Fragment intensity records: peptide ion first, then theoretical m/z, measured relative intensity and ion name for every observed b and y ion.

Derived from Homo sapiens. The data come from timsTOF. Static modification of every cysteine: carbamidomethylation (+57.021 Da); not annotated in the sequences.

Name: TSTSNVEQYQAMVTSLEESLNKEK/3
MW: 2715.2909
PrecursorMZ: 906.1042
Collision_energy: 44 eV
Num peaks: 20
377.17 640 b4
488.75 662 y8++
491.21 771 b5
518.29 999 y4
590.28 576 b6
639.33 597 y11++
718.41 619 y6
789.91 749 y14++
847.45 706 y7
853.94 380 y15++
935.47 662 y16++
976.49 119 y8
999.50 923 y17++
1064.02 858 y18++
1089.58 901 y9
1113.55 391 y19++
1138.50 109 b10
1176.61 597 y10
1277.66 565 y11
1376.73 576 y12

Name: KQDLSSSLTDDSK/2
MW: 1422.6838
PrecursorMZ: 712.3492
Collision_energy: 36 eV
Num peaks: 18
257.16 999 b2
372.19 875 b3
464.20 672 y4
485.27 460 b4
565.25 310 y5
659.34 734 b6
678.33 495 y6
765.36 681 y7
852.39 186 y8
859.45 300 b8
939.43 327 y9
960.50 195 b9
1052.51 477 y10
1075.53 424 b10
1167.54 654 y11
1190.55 548 b11
1277.59 460 b12
1295.60 548 y12

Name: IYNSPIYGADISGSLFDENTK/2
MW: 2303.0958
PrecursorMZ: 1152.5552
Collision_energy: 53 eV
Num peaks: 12
391.20 693 b3
478.23 265 b4
575.28 948 b5
753.34 550 y6
866.43 714 y7
908.45 999 b8
979.49 530 b9
1010.48 347 y9
1094.52 357 b10
1097.51 591 y10
1453.68 357 y14
1616.74 245 y15

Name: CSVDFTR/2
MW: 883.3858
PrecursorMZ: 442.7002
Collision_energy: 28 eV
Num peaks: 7
248.07 33 b2
276.17 185 y2
347.14 152 b3
423.24 323 y3
538.26 557 y4
637.33 999 y5
724.36 665 y6

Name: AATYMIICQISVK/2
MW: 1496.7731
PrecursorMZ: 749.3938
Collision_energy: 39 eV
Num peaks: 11
333.21 833 y3
407.19 519 b4
446.30 599 y4
538.23 420 b5
574.36 413 y5
651.32 766 b6
734.39 999 y6
764.40 173 b7
847.47 733 y7
960.55 346 y8
1091.60 393 y9

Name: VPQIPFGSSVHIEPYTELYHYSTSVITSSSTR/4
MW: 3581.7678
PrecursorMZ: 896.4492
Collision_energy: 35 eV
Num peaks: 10
438.27 435 b4
537.26 414 y5
631.85 999 b12++
638.31 828 y6
713.35 542 y13++
751.39 86 y7
850.46 100 y8
1038.54 842 y10
1149.61 321 b11
1217.59 385 y21++

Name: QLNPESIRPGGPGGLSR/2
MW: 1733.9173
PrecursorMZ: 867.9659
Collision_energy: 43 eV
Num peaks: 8
242.15 999 b2
582.29 565 b5
669.32 923 b6
700.37 326 y8
782.40 760 b7
797.43 98 y9
1035.56 825 b9
1560.81 402 b16